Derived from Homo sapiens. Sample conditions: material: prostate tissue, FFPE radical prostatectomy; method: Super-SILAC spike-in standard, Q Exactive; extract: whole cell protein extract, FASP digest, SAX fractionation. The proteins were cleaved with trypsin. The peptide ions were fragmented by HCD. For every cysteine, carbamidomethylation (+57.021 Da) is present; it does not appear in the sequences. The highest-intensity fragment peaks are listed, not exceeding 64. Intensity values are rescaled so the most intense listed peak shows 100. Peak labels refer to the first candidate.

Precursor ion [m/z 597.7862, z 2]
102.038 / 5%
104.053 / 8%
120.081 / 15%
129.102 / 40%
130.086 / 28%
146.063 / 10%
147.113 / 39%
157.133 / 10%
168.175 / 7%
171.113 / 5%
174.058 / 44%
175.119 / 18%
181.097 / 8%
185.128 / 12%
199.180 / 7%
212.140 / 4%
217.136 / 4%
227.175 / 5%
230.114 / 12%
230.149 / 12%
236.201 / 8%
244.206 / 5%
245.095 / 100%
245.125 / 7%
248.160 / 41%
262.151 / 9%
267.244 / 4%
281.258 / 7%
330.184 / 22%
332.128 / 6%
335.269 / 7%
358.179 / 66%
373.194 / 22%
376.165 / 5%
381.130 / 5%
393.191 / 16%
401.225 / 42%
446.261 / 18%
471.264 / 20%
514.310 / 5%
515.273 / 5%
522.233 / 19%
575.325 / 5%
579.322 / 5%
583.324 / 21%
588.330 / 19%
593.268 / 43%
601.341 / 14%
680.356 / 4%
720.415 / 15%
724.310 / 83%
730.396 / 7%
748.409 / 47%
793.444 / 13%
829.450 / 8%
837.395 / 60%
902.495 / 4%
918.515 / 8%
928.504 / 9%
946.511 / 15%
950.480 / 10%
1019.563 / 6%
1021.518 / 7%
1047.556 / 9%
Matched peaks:
175.119	y1 +R
262.151	y2 +S
393.191	y3 +M
522.233	y4 +E
593.268	y5 +A
724.310	y6 +M
837.395	y7 +L
950.480	y8 +L
1021.518	y9 +A
174.058	b1 +[Acetyl]-M
245.095	b2 +A
358.179	b3 +L
471.264	b4 +L
245.125	y2-NH3
376.165	y3-NH3
146.063	a1
330.184	a3
157.133	internal-AL-CO
185.128	internal-AL
199.180	internal-LL-CO
227.175	internal-LL
332.128	internal-MAE
104.053	imm. M
Putative peptide: [Acetyl]-MALLMAEMSR (99%)
Modifications: acetylation on the N-terminus | Chemical formula: C49H87N13O15S3 | Share of listed intensity explained: 51% | Bonds covered: 9 of 9 | Protein match: Vinculin (VCL, P18206) | Organism: Homo sapiens